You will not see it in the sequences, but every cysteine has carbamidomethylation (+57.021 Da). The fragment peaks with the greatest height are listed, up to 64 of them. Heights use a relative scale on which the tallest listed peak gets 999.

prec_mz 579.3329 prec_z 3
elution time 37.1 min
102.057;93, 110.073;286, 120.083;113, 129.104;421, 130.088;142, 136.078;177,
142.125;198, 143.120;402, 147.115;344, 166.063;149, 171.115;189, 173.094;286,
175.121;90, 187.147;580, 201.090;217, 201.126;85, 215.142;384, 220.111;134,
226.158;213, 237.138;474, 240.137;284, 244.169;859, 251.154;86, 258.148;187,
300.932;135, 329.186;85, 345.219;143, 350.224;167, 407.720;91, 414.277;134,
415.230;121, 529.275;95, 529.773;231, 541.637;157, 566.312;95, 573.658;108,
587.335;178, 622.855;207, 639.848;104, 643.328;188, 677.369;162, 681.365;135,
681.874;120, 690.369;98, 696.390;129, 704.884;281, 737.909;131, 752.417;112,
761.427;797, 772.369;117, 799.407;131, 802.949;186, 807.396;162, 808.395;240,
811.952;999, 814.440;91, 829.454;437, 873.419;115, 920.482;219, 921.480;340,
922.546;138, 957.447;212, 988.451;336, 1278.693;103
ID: ITINRPQVHNAFTPK (99%)
Modifications: none | Elemental formula: C78H126N24O21 | Calculated monoisotopic mass: 1734.9529 Da | Precursor mass error: +13.8 ppm | Explained intensity: 53% | Bonds covered: 10 of 14 | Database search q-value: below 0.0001 | Organism: Carnobacterium divergens | Order taken from the database: N4-V8
Peak assignments: y14^2 = 811.952, y2 = 244.169, y13^2 = 761.427, a2 = 187.147, internal-VH = 237.138, y1-H2O = 129.104, b2 = 215.142, y1 = 147.115, H immonium = 110.073, y12^2 = 704.884, y2-H2O = 226.158, b11^2 = 622.855, y14-H2O^2 = 802.949, b10^2 = 587.335, y6 = 677.369, y14^3 = 541.637, y3 = 345.219, y1-NH3 = 130.088, b13-H2O^2 = 737.909, b12^2 = 696.390, F immonium = 120.083, y13-H2O^2 = 752.417, precursor-NH3^3 = 573.658, y7^2 = 407.720, internal-TIN = 329.186

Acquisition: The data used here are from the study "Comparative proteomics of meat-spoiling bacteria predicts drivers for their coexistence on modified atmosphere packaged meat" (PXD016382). Recorded for this sample: material: bacterial cells; medium: meat simulation medium; time: exponential growth phase. The peptides result from digestion with trypsin. Run on Q Exactive HF-X, fragmented with HCD.